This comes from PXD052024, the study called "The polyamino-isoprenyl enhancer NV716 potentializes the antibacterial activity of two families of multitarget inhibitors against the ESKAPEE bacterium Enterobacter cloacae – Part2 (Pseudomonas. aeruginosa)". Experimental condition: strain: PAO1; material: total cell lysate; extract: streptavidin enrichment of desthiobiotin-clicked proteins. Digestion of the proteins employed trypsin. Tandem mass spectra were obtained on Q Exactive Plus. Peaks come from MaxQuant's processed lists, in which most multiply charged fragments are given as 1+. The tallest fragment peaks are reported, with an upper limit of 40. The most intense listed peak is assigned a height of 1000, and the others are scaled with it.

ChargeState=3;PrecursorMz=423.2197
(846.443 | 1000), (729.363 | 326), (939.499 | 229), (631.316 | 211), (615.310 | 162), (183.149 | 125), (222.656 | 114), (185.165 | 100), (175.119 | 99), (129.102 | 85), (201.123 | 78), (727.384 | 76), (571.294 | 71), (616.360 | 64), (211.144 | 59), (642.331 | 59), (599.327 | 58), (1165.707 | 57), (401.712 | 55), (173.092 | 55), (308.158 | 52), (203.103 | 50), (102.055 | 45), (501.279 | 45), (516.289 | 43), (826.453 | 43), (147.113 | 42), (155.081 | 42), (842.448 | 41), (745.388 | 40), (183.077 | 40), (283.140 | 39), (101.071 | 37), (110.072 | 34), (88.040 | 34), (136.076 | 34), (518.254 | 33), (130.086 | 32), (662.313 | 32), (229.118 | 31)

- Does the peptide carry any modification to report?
  No, none.

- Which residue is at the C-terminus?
  The residue is arginine (R).

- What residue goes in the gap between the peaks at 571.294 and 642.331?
  The separation is 71.037, consistent with alanine (A) at residue mass 71.037.

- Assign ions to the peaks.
  102.06 a1 | 110.07 H immonium | 173.09 a2 | 175.12 y1 | 183.08 b2-H2O | 571.29 y5 | 642.33 y6 | 729.36 y7 | 842.45 y8 | 939.50 y9

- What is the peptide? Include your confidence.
  1) EAGAPLSATSHAR [very strong]

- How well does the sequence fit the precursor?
  A theoretical m/z of 423.2178 puts the error at +4.4 ppm.

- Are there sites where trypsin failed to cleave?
  No missed cleavages.